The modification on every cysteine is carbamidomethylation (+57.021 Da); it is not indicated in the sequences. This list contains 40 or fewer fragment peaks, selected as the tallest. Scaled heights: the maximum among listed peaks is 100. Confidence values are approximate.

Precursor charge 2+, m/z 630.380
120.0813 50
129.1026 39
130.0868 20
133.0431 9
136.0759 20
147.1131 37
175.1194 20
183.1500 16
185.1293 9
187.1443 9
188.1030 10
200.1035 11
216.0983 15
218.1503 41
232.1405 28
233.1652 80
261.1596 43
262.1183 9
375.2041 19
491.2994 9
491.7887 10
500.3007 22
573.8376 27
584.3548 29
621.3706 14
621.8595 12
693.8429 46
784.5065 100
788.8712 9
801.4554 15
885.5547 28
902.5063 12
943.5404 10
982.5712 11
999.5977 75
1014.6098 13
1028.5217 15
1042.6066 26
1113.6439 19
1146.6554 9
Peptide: LFNTPTRLVAK
Match probability: 0.99
Molecular formula: C58H98N16O15; Monoisotopic mass: 1258.7398 Da; Explained intensity: 75%; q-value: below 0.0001; Neutral mass: 1258.745 Da
Identified fragments: 147.1131 [y1]; 218.1503 [y2]; 784.5065 [y7]; 885.5547 [y8]; 999.5977 [y9]; 500.3007 [y9++]; 1146.6554 [y10]; 573.8376 [y10++]; 261.1596 [b2]; 375.2041 [b3]; 943.5404 [b8]; 1042.6066 [b9]; 1113.6439 [b10]; 129.1026 [y1-H2O]; 130.0868 [y1-NH3]; 982.5712 [y9-NH3]; 491.2994 [y9-H2O++]; 491.7887 [y9-NH3++]; 233.1652 [a2]; 1014.6098 [a9]; 621.3706 [parent-H2O++]; 621.8595 [parent-NH3++]; 188.1030 [internal-NT-CO]; 216.0983 [internal-NT]; 262.1183 [internal-FN]; 120.0813 [imm. F]

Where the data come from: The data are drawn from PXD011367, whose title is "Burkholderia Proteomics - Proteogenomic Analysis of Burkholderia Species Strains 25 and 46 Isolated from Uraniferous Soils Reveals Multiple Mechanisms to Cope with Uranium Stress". Taxonomy: Burkholderia sp. H5.7(2011). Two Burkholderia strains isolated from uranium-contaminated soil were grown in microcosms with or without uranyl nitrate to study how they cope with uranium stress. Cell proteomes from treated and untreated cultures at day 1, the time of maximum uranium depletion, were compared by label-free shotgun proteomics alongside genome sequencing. Proteins were digested with trypsin. Instrument = Q Exactive.